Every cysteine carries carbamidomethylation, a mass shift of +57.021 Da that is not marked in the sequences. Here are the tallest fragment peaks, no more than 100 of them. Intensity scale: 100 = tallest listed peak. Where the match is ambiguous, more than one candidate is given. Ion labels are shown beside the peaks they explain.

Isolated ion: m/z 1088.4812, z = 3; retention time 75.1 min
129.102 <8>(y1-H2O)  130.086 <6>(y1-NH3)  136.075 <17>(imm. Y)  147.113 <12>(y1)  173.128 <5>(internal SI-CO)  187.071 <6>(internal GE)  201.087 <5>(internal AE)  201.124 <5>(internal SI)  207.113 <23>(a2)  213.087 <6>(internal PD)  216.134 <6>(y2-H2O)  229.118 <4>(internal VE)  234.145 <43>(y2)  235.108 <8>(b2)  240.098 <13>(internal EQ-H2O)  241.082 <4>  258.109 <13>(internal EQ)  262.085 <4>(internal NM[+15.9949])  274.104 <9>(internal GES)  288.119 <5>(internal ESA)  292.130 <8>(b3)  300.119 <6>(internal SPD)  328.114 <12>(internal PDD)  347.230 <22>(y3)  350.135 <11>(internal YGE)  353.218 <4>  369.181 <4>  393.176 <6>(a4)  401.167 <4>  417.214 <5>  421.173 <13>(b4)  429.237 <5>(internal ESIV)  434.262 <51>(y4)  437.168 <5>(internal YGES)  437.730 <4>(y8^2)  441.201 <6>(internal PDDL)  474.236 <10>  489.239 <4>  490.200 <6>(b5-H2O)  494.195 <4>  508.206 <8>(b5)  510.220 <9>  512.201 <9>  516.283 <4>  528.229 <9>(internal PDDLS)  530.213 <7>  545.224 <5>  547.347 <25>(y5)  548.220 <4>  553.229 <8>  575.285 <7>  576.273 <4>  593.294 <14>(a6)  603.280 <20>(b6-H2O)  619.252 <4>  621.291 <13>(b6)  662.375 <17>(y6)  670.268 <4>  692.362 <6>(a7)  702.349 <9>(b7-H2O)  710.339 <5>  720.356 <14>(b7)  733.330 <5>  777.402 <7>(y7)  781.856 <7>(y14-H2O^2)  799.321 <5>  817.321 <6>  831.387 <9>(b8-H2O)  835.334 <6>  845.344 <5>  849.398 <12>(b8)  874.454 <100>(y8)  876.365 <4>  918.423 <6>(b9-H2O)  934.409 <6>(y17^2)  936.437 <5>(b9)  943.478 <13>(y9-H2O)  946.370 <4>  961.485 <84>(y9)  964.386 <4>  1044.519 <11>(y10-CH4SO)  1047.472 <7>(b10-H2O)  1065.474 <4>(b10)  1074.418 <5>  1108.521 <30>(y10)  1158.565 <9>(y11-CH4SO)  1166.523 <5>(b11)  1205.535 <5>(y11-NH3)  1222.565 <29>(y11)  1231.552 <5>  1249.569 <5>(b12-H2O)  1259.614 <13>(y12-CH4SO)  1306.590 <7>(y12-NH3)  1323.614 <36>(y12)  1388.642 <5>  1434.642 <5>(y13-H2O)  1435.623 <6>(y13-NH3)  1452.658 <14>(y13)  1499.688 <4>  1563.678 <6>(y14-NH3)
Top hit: AYGESIVESETTESAEQETNM[+15.9949]SPDDLSLSK
Match probability: 0.99
Chemical formula: C133H211N33O60S
Monoisotopic mass: 3262.4195 Da
Mass error: +0.7 ppm
Explained intensity: 85%
Cleavages seen: 24 of 29
Residues the ladder does not order: A1-Y2, T12-E13, S14-Q17

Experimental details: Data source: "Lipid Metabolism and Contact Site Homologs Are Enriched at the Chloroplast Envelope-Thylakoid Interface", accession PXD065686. Origin (species): Lathyrus oleraceus. Pea chloroplasts were lysed, and membranes were separated on discontinuous then continuous sucrose gradients. Fractions were TCA-precipitated, gel-loaded and digested in-gel with trypsin. Peptides were run by nano-LC-MS/MS on a CSH C18 column with an Orbitrap Eclipse and searched with Mascot. Conditions of this sample: material: chloroplast membrane fraction; extract: sucrose gradient membrane fraction, in-gel tryptic digest. The digest was prepared with trypsin. The mass spectrometer used for acquisition was Orbitrap Eclipse.